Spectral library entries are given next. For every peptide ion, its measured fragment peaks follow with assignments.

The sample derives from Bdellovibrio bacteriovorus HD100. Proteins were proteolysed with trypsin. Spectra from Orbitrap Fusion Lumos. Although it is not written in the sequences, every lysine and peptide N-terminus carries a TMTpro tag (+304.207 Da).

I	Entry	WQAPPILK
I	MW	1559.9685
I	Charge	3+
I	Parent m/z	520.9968
    Peak m/z     Relative          ion
    167.0551           98
    183.1488          148 internal PI-CO
    211.1437           76  internal PI
    223.0628           78
    226.8149          189
    226.8308          111
    230.1694           60
    280.2018           67
    281.0504           76
    287.6694           58
    296.1819          130
    299.0612          309
    301.0585          305
    305.2140           88    whole tag
    308.1967           97 internal PPI
    310.1791          224
    344.9760           69
    345.6982           86
    346.9730          141
    361.0258          109
    387.7737          192        y4 2+
    415.0358           48
    417.0337          131
    421.2795           66 internal PPIL
    436.2998          559        y5 2+
    451.3198          544           y1
    463.2976           89           a1
    490.2926          100
    491.2934          304           b1
    508.3197          197
    523.7547           16
    546.3918           21       y2-H2O
    563.4018           50
    564.4036          746           y2
    591.3595           84           a2
    618.3512           35
    619.3516          850           b2
    662.3932          169           a3
    673.3626           23       b3-NH3
    677.4872          207           y3
    689.3837           38
    690.3885          999           b3
    710.4586           42
    716.4761           36
    717.4742           45
    745.6815           16
    773.5327           21
    774.5397          418           y4
    871.5922           48           y5
   1155.8508           19
END
Certainty: firm

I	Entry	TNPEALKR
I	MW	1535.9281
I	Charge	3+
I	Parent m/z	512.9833
    Peak m/z     Relative          ion
    175.1186           97           y1
    226.8212          124
    227.1020           11
    230.1698           17
    232.1758           11
    233.1806           27
    298.1388           14 internal PEA
    304.2150           12        y2 2+
    305.2141           42    whole tag
    309.1829           13
    324.1302           12
    365.1895           27
    373.7029           32
    388.2877           28
    396.2743          121        y4 2+
    406.2623           51           b1
    461.3047           11
    492.3080           22           a2
    509.3202           46        y6 2+
    519.3028           16
    520.3046          219           b2
    566.3437           30        y7 2+
    590.3956           35       y2-NH3
    630.4059           54
    679.8896          129
    688.4029          999
    691.4124          279
    702.4020           45
    702.8992           46
    703.4806           25       y3-NH3
    705.9092           24
    746.3996           67           b4
    774.5157           33       y4-NH3
    791.5433           25           y4
    817.4369           47           b5
    839.4745           11
    856.5002           39
    859.5057           11
    869.4564           10
    930.5215           28           b6
    947.5464           15
    953.5160           13
    970.5386           13
   1000.6052           22       y6-NH3
   1017.6360           82           y6
   1040.5519           11
   1071.5919           14
   1114.6554           14       y7-NH3
   1125.6041           15
   1131.6771           38           y7
   1143.6243           46
   1146.6262           19
   1152.6454           14
   1197.6346           84
   1214.6613          541
   1216.6564          190
   1218.6613          128
   1220.6799          107
   1226.7040          134
   1242.6537           95
END
Certainty: firm

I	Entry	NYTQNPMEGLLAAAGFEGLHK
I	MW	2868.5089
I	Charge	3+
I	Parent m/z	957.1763
    Peak m/z     Relative          ion
    226.8081           45
    226.8215          732
    294.6934           86        y2 2+
    305.2134           84    whole tag
    358.1428          172 internal PME
    379.7450           60        y4 2+
    388.2869           69
    390.3047           60
    397.2119           40
    415.1643          202 internal PMEG
    418.2979          126
    419.2569           73           b1
    450.3199           40
    451.3200          376           y1
    463.2378          255
    472.1837           38 internal NPME
    500.2527           85
    511.7650          255
    531.3823          123
    546.3112           95        y7 2+
    577.2844          107
    581.8287          102        y8 2+
    582.3220          118           b2
    588.3778          468           y2
    633.2933           97
    641.8055           97
    642.3038           97
    661.8068          137
    670.3162          387
    678.4517           91
    679.4531          282
    683.3650          136           b3
    701.4616           54           y3
    709.4111           51       y11 2+
    709.9100           67   y11 2+ 13C
    726.8623           51
    727.3553           74
    745.3975           46
    758.4813          223           y4
    766.4545           45
    783.9023           45
    811.4253          361           b4
    887.5303          106           y5
    897.4734           70           a5
    908.4453          103       b5-NH3
    924.4648           47
    925.4676          999           b5
   1034.5989           69           y6
   1062.9399           39
   1091.6130          282           y7
   1153.5681           94           b7
   1162.6538          210           y8
   1233.6859          143           y9
   1282.6025           54           b8
   1304.7198          198          y10
   1339.6237          142           b9
   1358.2106           95
   1379.9994           38
   1417.8112           71          y11
   1452.7203           68          b10
   1453.7112           72      b10 13C
   1565.7993           62          b11
   1587.9135           43          y13
   2347.4104           41
END
Certainty: firm

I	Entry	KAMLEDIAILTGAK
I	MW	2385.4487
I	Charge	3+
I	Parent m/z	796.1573
    Peak m/z     Relative          ion
    226.8214          807
    230.1697          139
    300.1512           30
    305.2140           98    whole tag
    346.2645           27
    369.7633           49
    376.2518           58
    388.2877           54
    404.2829           55
    451.3191          393           y1
    456.3032           79
    470.3010           80        b3 2+
    477.2986           86
    522.3563          114           y2
    526.8400           48        b4 2+
    564.4025           69
    579.3785          373           y3
    589.3931           82
    591.3638           92        b5 2+
    648.8773          639        b6 2+
    649.3782          776    b6 2+ 13C
    677.4880           49
    680.4247          449           y4
    691.4193           65
    705.4186          343        b7 2+
    705.9207          539    b7 2+ 13C
    740.9368          519        b8 2+
    741.4379          999
    797.9799          304
    808.5617           36
    822.5011           30
    854.5161           60
    855.0294           46
    881.5744           43
    906.5886           92           y6
    916.5500           37
    955.5739           31
    977.6329           83           y7
    978.6360           87       y7 13C
   1008.9645           32
   1009.6277           63
   1027.6119           40
   1114.1559          115
   1114.6731           36
   1116.6896           50
   1117.1726          113
   1142.6228           65
   1216.7773           33
   1255.7159           48
   1296.7493           33           b6
   1297.7562           51       b6 13C
   1321.7413           41
   1326.7455           45
   1432.8837           38
   1433.8663           37
   1435.3787           35
   1438.8577           35
   1481.8625           37
   2066.1870           33
END
Certainty: firm